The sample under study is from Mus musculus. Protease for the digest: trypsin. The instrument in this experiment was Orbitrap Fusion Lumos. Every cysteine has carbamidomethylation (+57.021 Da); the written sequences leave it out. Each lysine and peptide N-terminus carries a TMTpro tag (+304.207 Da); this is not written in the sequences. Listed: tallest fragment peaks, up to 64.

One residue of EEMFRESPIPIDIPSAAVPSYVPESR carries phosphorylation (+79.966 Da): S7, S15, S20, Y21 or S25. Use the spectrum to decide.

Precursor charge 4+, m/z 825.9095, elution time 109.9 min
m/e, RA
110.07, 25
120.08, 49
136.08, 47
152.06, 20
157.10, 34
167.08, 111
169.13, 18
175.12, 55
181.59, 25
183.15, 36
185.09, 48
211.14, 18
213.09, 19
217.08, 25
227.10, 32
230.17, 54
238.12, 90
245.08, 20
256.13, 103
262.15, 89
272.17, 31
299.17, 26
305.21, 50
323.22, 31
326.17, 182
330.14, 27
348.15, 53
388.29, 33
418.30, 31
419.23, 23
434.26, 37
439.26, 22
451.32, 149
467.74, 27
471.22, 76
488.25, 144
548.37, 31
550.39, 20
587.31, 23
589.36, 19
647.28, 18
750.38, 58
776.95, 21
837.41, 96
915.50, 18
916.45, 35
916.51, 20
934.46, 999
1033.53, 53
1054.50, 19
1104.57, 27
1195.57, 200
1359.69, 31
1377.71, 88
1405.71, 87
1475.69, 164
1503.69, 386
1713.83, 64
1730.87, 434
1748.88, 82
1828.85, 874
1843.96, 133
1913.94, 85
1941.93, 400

b9 at 1503.69, b12 at 1828.85 and b13 at 1941.93 can be matched with the modification on S7, but not with it on S15. The assignment to S7 agrees with y8 at 934.46, b12 at 1828.85 and b13 at 1941.93, while the assignment to S20 does not. Supporting ion data: y8 at 934.46, b12 at 1828.85 and b13 at 1941.93. Fit: S7, not Y21. The residue carrying it is S7: EEMFRES(+79.97)PIPIDIPSAAVPSYVPESR.

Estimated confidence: 99%
Fragment matches:
| m/z | ion |
|---|---|
| 934.46 | y8 |
| 1828.85 | b12 |
| 1730.87 | b12-H3PO4 |
| 1941.93 | b13 |
| 1503.69 | b9 |
| 1195.57 | b7-H3PO4 |
| 1475.69 | a9 |
| 488.25 | y4 |
| 1843.96 | b13-H3PO4 |
| 167.08 | int(PS-H2O) |
| 256.13 | int(PSA) |
| 837.41 | y7 |
| 238.12 | int(PSA-H2O) |
| 262.15 | y2 |
| 1405.71 | b9-H3PO4 |
| 1913.94 | a13 |
| 471.22 | y4-NH3 |
| 1713.83 | b11 |
| 750.38 | y6 |
| 175.12 | y1 |
| 348.15 | int(PSY) |
| 1033.53 | y9 |
| 305.21 | whole tag |
| 120.08 | imm F |
| 185.09 | int(PS) |
| 136.08 | imm Y |
| 434.26 | b1 |
| 183.15 | int(PI-CO) |
| 916.45 | y8-H2O |
| 157.10 | int(PS-CO) |
| 227.10 | int(PE) |
| 1359.69 | y13 |
| 467.74 | y8^2 |
| 1104.57 | y10 |
| 330.14 | int(PSY-H2O) |
| 217.08 | int(ES) |
| 587.31 | y5 |
| 439.26 | int(IPID) |
| 1054.50 | b15-H2O^2 |
| 211.14 | int(PI) |
| 647.28 | b7^2 |